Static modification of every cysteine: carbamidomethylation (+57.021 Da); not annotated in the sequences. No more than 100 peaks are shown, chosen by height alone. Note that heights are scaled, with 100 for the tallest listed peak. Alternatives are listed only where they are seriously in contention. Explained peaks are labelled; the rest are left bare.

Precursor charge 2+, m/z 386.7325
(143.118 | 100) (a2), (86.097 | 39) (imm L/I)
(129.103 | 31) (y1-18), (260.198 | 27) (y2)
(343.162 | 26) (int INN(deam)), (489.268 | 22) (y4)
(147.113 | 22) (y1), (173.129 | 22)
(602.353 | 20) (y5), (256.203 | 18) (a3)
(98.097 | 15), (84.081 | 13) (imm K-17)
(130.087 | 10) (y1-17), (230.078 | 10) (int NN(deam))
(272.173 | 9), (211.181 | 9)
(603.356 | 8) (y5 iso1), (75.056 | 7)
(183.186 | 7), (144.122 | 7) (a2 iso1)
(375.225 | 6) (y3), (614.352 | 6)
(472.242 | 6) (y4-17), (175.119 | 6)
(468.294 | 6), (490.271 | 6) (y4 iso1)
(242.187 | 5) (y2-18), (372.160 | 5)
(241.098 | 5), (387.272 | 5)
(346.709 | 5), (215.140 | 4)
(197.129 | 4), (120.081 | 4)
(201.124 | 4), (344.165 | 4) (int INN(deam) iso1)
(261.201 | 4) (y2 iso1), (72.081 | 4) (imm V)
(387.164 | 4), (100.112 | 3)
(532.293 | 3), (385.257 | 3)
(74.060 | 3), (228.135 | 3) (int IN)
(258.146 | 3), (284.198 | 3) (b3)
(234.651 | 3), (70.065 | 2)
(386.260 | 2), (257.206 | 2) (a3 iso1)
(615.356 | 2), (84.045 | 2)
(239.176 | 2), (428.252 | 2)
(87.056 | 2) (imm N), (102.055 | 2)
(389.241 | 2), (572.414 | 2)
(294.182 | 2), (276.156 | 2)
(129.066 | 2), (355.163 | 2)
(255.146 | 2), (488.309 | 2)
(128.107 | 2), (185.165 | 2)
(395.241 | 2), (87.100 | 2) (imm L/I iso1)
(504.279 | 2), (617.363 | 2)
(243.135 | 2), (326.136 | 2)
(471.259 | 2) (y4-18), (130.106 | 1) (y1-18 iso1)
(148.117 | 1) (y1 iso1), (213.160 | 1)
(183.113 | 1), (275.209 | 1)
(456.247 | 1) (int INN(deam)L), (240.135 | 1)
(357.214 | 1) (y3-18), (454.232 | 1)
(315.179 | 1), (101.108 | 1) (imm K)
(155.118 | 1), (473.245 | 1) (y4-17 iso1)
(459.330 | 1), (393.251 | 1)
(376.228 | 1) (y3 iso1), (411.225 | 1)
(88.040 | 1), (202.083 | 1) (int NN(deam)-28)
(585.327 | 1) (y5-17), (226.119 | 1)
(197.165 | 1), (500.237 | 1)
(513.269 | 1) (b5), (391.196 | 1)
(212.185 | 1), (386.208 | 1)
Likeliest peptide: VAINN(deam)LK
Conf.: fairly high
PTMs: deamidation on N5
Elemental formula: C34H61N9O11
Calculated monoisotopic mass: 771.4491 Da
Error: +1.8 ppm
Observed mass: 771.450 Da

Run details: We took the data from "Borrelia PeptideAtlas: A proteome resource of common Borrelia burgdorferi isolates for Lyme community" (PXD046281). The specimen is from Borreliella burgdorferi. Experimental condition: run type: fraction series; strain: B31-5A4; extract: total proteome, high pH reversed-phase fractionation; fraction: fraction 12.